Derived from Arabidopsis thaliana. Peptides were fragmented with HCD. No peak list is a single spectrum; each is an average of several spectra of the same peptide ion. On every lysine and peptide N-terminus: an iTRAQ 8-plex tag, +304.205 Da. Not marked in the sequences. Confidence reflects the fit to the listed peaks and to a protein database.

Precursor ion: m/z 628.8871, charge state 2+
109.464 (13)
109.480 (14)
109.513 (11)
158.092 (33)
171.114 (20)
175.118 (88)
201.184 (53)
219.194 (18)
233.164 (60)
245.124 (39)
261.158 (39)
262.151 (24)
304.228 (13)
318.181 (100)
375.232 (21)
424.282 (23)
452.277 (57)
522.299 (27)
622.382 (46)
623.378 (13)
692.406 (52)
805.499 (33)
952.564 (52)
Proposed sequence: FIGLFLSR [99%]
Mods: only the fixed ones; Calculated mass: 1255.7595 Da; Bonds covered: 7 of 7; Protein: Chloroplast stem-loop binding protein of 41 kDa b, chloroplastic (CSP41B, Q9SA52); Protein positions: 64-71
Assignments: 158.092 y1-NH3; 171.114 int(IG); 175.118 y1; 233.164 int(LF-CO); 245.124 y2-NH3; 261.158 int(LF); 262.151 y2; 318.181 int(GLF); 375.232 y3; 424.282 a1; 452.277 b1; 522.299 y4; 622.382 b3; 623.378 b3 M+1; 692.406 y6